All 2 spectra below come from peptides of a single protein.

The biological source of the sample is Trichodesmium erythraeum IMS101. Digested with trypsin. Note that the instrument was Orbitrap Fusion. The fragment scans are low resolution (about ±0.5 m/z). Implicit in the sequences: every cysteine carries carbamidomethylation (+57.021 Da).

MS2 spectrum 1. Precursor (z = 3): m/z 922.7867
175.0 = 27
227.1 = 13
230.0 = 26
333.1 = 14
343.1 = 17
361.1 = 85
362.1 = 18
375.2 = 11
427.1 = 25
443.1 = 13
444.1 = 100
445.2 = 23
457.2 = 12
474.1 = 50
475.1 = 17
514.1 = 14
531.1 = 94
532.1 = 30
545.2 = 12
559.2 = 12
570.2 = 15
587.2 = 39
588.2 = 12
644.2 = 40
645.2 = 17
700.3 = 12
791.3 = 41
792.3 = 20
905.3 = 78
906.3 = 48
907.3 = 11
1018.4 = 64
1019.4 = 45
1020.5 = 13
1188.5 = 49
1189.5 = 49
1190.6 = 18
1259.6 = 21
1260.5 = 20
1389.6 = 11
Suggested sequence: NDMLILASSGTGAM(ox)EAGIINFLSPGDR 99%
Fragment ions: y1 (175.0); y4 (444.1); y5 (531.1); y6 (644.2); y7 (791.3); y8 (905.3); y9 (1018.4); y11 (1188.5); y12 (1259.6); b2 (230.0); b3 (361.1); b4 (474.1); b5 (587.2); b6 (700.3); y4-17 (427.1); y5-17 (514.1); b3-18 (343.1); b4-17 (457.2); b5-17 (570.2); a3 (333.1); a5 (559.2); b3 13C (362.1); y4 13C (445.2); b4 13C (475.1); y5 13C (532.1); b5 13C (588.2); y6 13C (645.2); y7 13C (792.3); y8 13C (906.3); y9 13C (1019.4); y12 13C (1260.5)

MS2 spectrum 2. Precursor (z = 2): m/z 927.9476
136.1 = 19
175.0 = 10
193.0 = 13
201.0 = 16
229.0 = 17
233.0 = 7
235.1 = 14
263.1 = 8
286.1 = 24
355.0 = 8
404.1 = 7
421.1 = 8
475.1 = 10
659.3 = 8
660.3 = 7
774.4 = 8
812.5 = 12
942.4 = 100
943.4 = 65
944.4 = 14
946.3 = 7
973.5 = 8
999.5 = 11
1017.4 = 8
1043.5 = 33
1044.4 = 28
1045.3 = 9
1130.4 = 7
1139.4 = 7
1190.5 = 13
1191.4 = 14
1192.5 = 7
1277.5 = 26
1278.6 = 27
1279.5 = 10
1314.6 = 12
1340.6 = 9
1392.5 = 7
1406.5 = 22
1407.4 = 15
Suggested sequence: DLGYESFTPGEALAAASR 99%
Fragment ions: y1 (175.0); y4 (404.1); y5 (475.1); y7 (659.3); y10 (942.4); y11 (1043.5); y12 (1190.5); y13 (1277.5); y14 (1406.5); b2 (229.0); b3 (286.1); a2 (201.0); a4 (421.1); imm(Y) (136.1); y10 13C (943.4); y14 13C (1407.4)

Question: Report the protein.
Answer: Serine--glyoxylate transaminase (Tery_3167, Q10ZM9).

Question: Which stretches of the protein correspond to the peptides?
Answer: NDMLILASSGTGAMEAGIINFLSPGDR (54-80), DLGYESFTPGEALAAASR (363-380).

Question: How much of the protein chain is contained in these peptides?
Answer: Of the 385 residues in the protein, the peptides cover 45, or 12%.